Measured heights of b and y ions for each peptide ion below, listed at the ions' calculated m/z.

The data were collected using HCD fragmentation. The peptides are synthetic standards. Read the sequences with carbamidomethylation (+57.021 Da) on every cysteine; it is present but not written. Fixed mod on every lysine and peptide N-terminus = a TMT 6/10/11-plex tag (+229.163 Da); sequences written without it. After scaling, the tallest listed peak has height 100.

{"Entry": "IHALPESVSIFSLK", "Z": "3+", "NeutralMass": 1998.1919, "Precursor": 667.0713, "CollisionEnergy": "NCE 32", "mzs": [664.434, 723.460, 576.392, 376.276, 923.576, 489.360, 582.335, 489.285, 445.768, 551.350, 836.544, 332.721, 538.819, 890.530, 276.179, 343.254, 977.562, 1076.630, 1109.677, 1163.662, 245.184, 362.234, 381.247, 638.877, 668.390, 1022.645, 712.411, 755.927, 1276.746], "intensities": [100, 97, 75, 46, 35, 33, 33, 28, 24, 23, 16, 8, 8, 6, 4, 4, 4, 4, 4, 4, 3, 3, 3, 3, 3, 3, 1, 1, 1], "label": ["b4", "y4", "y3", "y1", "y6", "y2", "b9++", "b7++", "b6++", "b3", "y5", "b4++", "b8++", "b6", "b3++", "b1", "b7", "b8", "y8", "b9", "y2++", "y4++", "b5++", "b10++", "y10++", "y7", "b11++", "b12++", "b10"]}

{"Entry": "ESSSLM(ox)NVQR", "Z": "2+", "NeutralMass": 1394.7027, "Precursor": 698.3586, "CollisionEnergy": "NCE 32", "mzs": [175.119, 733.393, 359.213, 620.309, 1037.504, 1221.598, 994.471, 1093.540, 880.428, 446.245, 533.277, 516.289, 950.472, 303.178, 402.246, 663.324], "intensities": [100, 73, 61, 46, 38, 37, 34, 34, 26, 23, 23, 18, 14, 11, 11, 8], "label": ["y1", "b5", "b1", "b4", "y9", "b9", "b7", "b8", "b6", "b2", "b3", "y4", "y8", "y2", "y3", "y5"]}

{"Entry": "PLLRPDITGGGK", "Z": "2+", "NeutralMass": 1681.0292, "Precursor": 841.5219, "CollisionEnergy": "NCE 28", "mzs": [921.572, 761.472, 973.552, 376.276, 709.492, 440.307, 553.391, 547.340, 648.388, 433.297, 461.290, 876.499, 490.319, 1306.768, 1034.656, 565.330, 621.872, 1129.653, 1249.747, 1355.821], "intensities": [100, 76, 61, 42, 27, 23, 22, 15, 13, 10, 8, 8, 7, 7, 6, 4, 4, 4, 4, 3], "label": ["b6", "y6", "y8", "y1", "b4", "b2", "b3", "y4", "y5", "y2", "b6++", "y7", "y3", "b11", "b7", "y9++", "y10++", "y9", "b10", "y11"]}

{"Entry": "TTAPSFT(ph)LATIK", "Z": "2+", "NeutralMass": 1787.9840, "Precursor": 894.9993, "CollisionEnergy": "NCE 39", "mzs": [376.276, 503.303, 432.266, 331.218, 590.407, 489.360, 661.445, 774.529, 687.387, 834.456, 1102.611], "intensities": [100, 84, 76, 48, 40, 32, 32, 23, 17, 8, 4], "label": ["y1", "b3", "b2", "b1", "y3", "y2", "y4", "y5", "b5", "b6", "y7"]}

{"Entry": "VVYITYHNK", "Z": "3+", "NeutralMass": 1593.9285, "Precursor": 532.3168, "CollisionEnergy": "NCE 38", "mzs": [490.319, 591.370, 314.192, 627.378, 376.276, 428.307, 805.502, 704.454, 329.239, 790.441, 395.724, 968.565, 891.489, 446.248, 610.337, 553.316, 502.790, 584.322, 633.856], "intensities": [100, 73, 52, 40, 39, 39, 38, 37, 17, 11, 8, 8, 7, 5, 5, 3, 1, 1, 1], "label": ["y2", "b3", "y3++", "y3", "y1", "b2", "b5", "b4", "b1", "y4", "y4++", "b6", "y5", "y5++", "b8++", "b7++", "y6++", "y7++", "y8++"]}

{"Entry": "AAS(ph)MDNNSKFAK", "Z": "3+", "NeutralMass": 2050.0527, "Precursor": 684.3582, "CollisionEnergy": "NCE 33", "mzs": [633.882, 756.916, 376.276, 301.207, 372.244, 519.839, 594.381, 447.313, 785.310, 476.323, 576.861, 691.396, 729.347], "intensities": [100, 42, 24, 18, 18, 17, 17, 15, 13, 12, 11, 11, 9], "label": ["y7++", "y9++", "y1", "b1", "b2", "y5++", "y3", "y2", "b5", "y4++", "y6++", "y8++", "b9++"]}

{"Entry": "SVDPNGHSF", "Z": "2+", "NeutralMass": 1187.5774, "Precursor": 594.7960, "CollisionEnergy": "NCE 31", "mzs": [531.298, 799.415, 512.256, 468.740, 658.294, 742.393, 390.177, 416.271, 166.086, 253.118, 317.202, 447.199, 628.350, 936.474], "intensities": [100, 76, 25, 21, 18, 18, 6, 5, 4, 3, 3, 3, 3, 2], "label": ["b3", "b6", "b8++", "b7++", "y6", "b5", "y3", "b2", "y1", "y2", "b1", "y4", "b4", "b7"]}

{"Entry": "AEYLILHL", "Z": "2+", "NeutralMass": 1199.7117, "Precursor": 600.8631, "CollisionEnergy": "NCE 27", "mzs": [932.565, 535.316, 269.161, 819.481, 706.397, 382.245, 593.313, 495.329, 430.250], "intensities": [100, 90, 79, 58, 23, 18, 5, 4, 2], "label": ["b6", "b7++", "y2", "b5", "b4", "y3", "b3", "y4", "b2"]}

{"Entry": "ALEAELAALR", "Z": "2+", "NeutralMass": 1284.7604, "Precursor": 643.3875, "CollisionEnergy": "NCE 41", "mzs": [743.414, 175.119, 543.334, 301.207, 856.498, 614.371, 927.535, 414.291, 985.568, 872.484, 998.572, 430.277, 288.203, 359.240, 672.404], "intensities": [100, 63, 40, 36, 29, 25, 24, 16, 16, 13, 11, 7, 6, 6, 5], "label": ["b5", "y1", "b3", "b1", "b6", "b4", "b7", "b2", "y9", "y8", "b8", "y4", "y2", "y3", "y6"]}

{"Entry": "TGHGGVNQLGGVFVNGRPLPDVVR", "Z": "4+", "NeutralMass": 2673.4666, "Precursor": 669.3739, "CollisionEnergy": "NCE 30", "mzs": [791.447, 490.759, 847.989, 320.174, 426.730, 762.936, 369.708, 969.039, 373.256, 525.298, 912.018, 291.664, 684.891, 547.301, 738.410, 639.341, 175.119, 263.153, 795.472, 852.453, 734.425, 388.239, 575.812, 582.320, 585.336, 604.323, 611.357, 561.823, 653.857, 980.511, 1018.574, 1047.084, 1075.595], "intensities": [100, 53, 39, 33, 33, 16, 15, 15, 14, 14, 14, 11, 11, 10, 10, 9, 7, 7, 7, 7, 4, 3, 3, 3, 3, 3, 3, 2, 2, 2, 1, 1, 1], "label": ["y15++", "b8++", "y16++", "b5++", "b7++", "y14++", "b6++", "y18++", "y3", "b3", "y17++", "b4++", "y12++", "b9++", "b6", "b5", "y1", "b3++", "y7", "b7", "y13++", "b2", "b10++", "b4", "y5", "b11++", "y11++", "y10++", "b12++", "b8", "y19++", "y20++", "y21++"]}

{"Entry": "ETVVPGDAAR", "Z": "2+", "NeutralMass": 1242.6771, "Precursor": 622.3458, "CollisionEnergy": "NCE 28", "mzs": [317.193, 658.397, 927.498, 359.213, 586.294, 175.119, 559.329, 885.479, 460.260, 685.363, 1069.573, 784.431, 998.536, 246.156, 812.472], "intensities": [100, 62, 46, 24, 24, 22, 17, 14, 9, 8, 6, 5, 5, 2, 2], "label": ["y3", "b4", "b7", "b1", "y6", "y1", "b3", "y9", "b2", "y7", "b9", "y8", "b8", "y2", "b6"]}